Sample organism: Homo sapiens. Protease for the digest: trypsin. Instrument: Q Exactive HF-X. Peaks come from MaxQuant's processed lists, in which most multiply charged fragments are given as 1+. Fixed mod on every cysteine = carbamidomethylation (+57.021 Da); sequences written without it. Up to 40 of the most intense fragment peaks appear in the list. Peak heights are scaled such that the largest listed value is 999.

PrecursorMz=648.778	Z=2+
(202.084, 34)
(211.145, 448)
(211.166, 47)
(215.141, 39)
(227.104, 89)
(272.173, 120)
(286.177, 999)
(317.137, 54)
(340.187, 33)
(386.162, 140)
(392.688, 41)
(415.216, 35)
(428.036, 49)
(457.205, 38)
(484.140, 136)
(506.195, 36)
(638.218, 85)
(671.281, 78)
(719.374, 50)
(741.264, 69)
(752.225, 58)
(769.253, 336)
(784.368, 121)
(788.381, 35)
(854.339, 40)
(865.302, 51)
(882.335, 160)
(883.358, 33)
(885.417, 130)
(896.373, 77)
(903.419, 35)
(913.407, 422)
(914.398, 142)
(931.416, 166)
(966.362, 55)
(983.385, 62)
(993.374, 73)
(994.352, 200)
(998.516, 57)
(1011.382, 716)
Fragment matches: y3 = 286.177; b8 = 1011.382; internal PL = 211.145; b8-98 = 913.407; b6 = 769.253; b8-17 = 994.352; b7 = 882.335; b3-98 = 386.162; b3 = 484.140; b7-98 = 784.368; internal EP = 227.104; b5 = 638.218; b6-98 = 671.281; b8-18 = 993.374; a6 = 741.264; a8 = 983.385; b6-17 = 752.225; b2 = 317.137; b7-17 = 865.302; b7-98^2 = 392.688; a7 = 854.339; b8-98^2 = 457.205; b8^2 = 506.195; y4 = 415.216; internal LEP = 340.187
Assignment: CRS(+79.97)PGMLEPLG
Confidence: near certain, 99%
PTMs: phosphorylation on S3
Calculated mass: 1295.5403 Da
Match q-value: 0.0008
Species: Homo sapiens
Precursor neutral mass: 1295.541 Da
Order taken from the database: C1-R2, P4-G5, P9-G11